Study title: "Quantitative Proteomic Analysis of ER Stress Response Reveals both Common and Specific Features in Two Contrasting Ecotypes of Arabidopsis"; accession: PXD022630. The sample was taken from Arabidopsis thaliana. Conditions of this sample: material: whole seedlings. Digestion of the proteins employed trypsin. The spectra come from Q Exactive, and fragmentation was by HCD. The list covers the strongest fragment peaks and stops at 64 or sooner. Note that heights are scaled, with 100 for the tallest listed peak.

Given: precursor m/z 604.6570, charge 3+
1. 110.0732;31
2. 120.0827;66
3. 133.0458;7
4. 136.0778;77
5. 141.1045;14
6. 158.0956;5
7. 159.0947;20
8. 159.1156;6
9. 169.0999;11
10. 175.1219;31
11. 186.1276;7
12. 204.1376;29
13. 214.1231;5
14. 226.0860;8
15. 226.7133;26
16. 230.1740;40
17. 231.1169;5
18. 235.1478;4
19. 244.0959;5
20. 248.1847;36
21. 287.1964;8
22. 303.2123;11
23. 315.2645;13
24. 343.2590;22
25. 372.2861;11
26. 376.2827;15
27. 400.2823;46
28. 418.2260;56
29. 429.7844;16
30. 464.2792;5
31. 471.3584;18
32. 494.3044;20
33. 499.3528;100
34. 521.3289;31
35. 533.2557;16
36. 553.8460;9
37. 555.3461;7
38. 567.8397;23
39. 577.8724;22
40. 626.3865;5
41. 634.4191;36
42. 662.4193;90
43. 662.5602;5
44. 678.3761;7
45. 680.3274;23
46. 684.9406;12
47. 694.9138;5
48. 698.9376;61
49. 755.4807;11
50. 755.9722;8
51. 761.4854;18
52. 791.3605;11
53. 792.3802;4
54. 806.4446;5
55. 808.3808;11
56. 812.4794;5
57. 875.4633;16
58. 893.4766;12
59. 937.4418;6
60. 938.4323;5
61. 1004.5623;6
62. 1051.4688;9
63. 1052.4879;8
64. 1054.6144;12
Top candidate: [TMT6plex]-GLVYVNEQFDGWR
Confidence: confident
Molecular formula: C81[13C]4H123N20[15N]O23
Calculated monoisotopic mass: 1810.9205 Da
Mass error: +15.8 ppm
Intensity explained: 57%
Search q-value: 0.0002
Measured neutral mass: 1810.949 Da
Identified fragments: y1 at 175.1219, y3 at 418.2260, y4 at 533.2557, y5 at 680.3274, y6 at 808.3808, y8 at 1051.4688, b1 at 287.1964, b2 at 400.2823, b3 at 499.3528, b4 at 662.4193, b5 at 761.4854, y1-NH3 at 158.0956, y6-NH3 at 791.3605, a2 at 372.2861, a3 at 471.3584, a4 at 634.4191, VN-CO internal at 186.1276, VN internal at 214.1231, NE-H2O internal at 226.0860, NE internal at 244.0959, F immonium at 120.0827, Y immonium at 136.0778, W immonium at 159.0947, cleaved tag at 230.1740, y8 isotope at 1052.4879